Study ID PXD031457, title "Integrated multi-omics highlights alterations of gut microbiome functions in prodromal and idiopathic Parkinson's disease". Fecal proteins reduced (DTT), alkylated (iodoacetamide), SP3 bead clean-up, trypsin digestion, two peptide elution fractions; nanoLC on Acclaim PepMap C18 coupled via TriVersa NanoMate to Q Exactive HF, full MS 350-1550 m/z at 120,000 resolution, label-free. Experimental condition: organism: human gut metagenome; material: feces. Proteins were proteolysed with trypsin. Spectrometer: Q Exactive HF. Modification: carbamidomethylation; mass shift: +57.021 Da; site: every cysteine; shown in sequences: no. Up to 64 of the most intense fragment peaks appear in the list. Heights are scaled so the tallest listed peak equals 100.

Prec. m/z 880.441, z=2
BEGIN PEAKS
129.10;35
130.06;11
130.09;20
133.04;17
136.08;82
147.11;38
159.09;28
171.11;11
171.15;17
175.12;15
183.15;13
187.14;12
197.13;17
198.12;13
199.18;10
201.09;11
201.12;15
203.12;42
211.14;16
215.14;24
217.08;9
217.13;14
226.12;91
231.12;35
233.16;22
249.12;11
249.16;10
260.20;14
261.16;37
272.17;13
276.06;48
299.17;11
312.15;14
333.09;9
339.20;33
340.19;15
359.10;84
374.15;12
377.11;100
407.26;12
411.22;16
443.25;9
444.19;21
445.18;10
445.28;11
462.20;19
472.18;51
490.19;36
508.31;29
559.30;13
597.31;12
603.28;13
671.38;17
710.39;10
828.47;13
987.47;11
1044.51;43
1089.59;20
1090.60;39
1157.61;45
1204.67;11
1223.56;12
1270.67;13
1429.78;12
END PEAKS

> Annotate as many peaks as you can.
  147.11 y1 +K
  260.20 y2 +L
  407.26 y3 +F
  508.31 y4 +T
  1044.51 y10
  1157.61 y11 +I
  1270.67 y12 +I
  276.06 b2 +CD
  377.11 b3 +T
  490.19 b4 +L
  603.28 b5 +I
  129.10 y1-H2O
  130.09 y1-NH3
  359.10 b3-H2O
  472.18 b4-H2O
  133.04 a1
  462.20 a4
  443.25 int. DTLI

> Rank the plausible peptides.
  CDTLIIGGGM(+15.99)AFTFLK - 0.99

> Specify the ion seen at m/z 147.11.
The ion at m/z 147.11 is y1, corresponding to the last residue (K), charge 1+.

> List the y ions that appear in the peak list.
y1, y2, y3, y4, y10, y11 and y12.

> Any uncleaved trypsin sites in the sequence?
Zero.